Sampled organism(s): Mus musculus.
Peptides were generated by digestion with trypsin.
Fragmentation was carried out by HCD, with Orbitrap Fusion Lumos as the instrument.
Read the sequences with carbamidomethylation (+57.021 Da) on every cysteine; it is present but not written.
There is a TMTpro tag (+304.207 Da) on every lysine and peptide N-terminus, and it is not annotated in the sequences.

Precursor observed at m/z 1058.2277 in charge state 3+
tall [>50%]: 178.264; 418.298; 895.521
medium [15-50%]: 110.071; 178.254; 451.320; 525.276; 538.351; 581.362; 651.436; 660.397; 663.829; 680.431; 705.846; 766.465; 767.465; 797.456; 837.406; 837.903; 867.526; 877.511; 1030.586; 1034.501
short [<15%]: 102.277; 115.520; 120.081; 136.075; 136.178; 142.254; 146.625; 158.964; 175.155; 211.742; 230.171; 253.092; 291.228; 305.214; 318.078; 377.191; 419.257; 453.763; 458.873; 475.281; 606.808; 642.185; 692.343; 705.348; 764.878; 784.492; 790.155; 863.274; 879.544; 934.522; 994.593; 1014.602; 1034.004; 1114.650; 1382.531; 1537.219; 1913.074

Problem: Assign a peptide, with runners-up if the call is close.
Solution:
1) NLQHHDYNTYTFLDLNLDLSK: 99%

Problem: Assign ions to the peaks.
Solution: 110.071 H immonium | 120.081 F immonium | 136.075 Y immonium | 305.214 tag ion | 419.257 b1 | 451.320 y1 | 525.276 b6++ | 538.351 y2 | 606.808 b7++ | 651.436 y3 | 660.397 b3 | 663.829 b8++ | 705.348 b9-H2O++ | 705.846 b9-NH3++ | 766.465 y4 | 797.456 b4 | 837.406 b11-H2O++ | 837.903 b11-NH3++ | 879.544 y5 | 934.522 b5 | 1034.004 b14++ | 1034.501 b14++ isotope